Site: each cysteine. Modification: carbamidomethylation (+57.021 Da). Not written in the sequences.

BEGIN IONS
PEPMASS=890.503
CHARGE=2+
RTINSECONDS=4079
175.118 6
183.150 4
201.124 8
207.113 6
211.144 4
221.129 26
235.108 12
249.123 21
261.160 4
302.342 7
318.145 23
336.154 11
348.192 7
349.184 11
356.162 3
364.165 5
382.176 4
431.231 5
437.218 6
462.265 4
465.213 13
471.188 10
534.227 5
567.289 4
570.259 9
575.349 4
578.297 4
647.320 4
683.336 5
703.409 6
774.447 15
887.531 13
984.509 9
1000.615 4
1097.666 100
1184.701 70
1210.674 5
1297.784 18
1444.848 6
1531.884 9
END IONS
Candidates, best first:
#1 TFSFLSPIIAQLISSR, 0.99
PTMs: none
Theoretical neutral mass: 1778.9931 Da
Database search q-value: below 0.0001
Measured neutral mass: 1778.991 Da
Residues whose order the peaks leave open: T1-F2
Explained peaks: y1 at 175.118; internal PI-CO at 183.150; internal LS at 201.124; internal FS-CO at 207.113; internal PI at 211.144; a2 at 221.129; internal FS at 235.108; b2 at 249.123; internal FL at 261.160; b3-H2O at 318.145; b3 at 336.154; internal SFL at 348.192; y3 at 349.184; internal FSF-H2O at 364.165; internal FSF at 382.176; y4 at 462.265; b4-H2O at 465.213; y5 at 575.349; b5-H2O at 578.297; b6 at 683.336; y6 at 703.409; y7 at 774.447; y8 at 887.531; y9 at 1000.615; y10 at 1097.666; y11 at 1184.701; y12 at 1297.784; y13 at 1444.848; y14 at 1531.884

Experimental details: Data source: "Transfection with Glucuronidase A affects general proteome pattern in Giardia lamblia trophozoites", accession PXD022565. Species of origin: Giardia duodenalis assemblage B. Sample conditions: strain: WBC6; material: trophozoites; genotype: wild type (untransfected); medium: modified TYI-S-33. The digesting enzyme was trypsin. Acquired on Q Exactive HF with HCD.